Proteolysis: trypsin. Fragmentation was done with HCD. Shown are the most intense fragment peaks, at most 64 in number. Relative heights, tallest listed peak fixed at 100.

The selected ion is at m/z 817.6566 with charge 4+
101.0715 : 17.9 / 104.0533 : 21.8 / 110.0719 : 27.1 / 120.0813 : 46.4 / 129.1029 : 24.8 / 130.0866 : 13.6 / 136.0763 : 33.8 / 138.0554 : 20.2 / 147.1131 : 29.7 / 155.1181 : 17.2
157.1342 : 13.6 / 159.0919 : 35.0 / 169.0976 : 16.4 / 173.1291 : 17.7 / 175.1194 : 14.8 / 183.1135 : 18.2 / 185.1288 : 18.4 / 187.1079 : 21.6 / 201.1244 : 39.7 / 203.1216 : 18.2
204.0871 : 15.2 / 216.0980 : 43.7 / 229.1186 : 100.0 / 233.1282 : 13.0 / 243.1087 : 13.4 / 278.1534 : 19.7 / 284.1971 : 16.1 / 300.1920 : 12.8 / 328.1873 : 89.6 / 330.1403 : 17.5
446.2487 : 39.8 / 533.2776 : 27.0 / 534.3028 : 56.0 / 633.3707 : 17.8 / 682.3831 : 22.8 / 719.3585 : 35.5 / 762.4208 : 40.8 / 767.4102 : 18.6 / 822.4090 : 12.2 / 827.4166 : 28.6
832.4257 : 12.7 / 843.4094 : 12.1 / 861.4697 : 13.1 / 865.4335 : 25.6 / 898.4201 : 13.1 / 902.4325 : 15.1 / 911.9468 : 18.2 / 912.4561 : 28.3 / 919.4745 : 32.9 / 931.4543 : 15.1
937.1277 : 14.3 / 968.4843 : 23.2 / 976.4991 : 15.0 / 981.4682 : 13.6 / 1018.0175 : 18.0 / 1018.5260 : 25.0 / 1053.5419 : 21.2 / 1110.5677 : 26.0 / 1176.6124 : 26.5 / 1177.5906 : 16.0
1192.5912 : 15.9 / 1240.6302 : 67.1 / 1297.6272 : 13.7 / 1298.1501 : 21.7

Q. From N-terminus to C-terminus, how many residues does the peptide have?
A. The peptide is 30 residues long.

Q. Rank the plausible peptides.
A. LDVMSQNPYNAVIHLGHSN(deam)GTVSLWSPAMK (firm)

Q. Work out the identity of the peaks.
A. 147.1131 [y(1) +K]; 278.1534 [y(2) +M]; 446.2487 [y(4) +PA]; 533.2776 [y(5) +S]; 719.3585 [y(6) +W]; 832.4257 [y(7) +L]; 919.4745 [y(8) +S]; 1018.5260 [y(9) +V]; 1176.6124 [y(11) +GT]; 843.4094 [y(16)++]; 911.9468 [y(17)++ +H]; 968.4843 [y(18)++ +I]; 1018.0175 [y(19)++ +V]; 1053.5419 [y(20)++ +A]; 1110.5677 [y(21)++ +N]; 1240.6302 [y(23)++ +PY]; 827.4166 [y(23)+++]; 1297.6272 [y(24)++ +N]; 865.4335 [y(24)+++]; 937.1277 [y(26)+++ +SQ]; 229.1186 [b(2) +LD]; 328.1873 [b(3) +V]; 912.4561 [b(25)+++]; 129.1029 [y(1)-H2O]; 130.0866 [y(1)-NH3]; 902.4325 [y(8)-NH3]; 201.1244 [a(2)]; 300.1920 [a(3)]; 169.0976 [internal PA]; 187.1079 [internal VS]; 216.0980 [internal SQ]; 243.1087 [internal QN]; 284.1971 [internal AVI]; 330.1403 [internal SQN]; 101.0715 [imm(Q)]; 104.0533 [imm(M)]; 110.0719 [imm(H)]; 136.0763 [imm(Y)]; 159.0919 [imm(W)]

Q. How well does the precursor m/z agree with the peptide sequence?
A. Against the calculated m/z of 817.6536, the error is +3.7 ppm.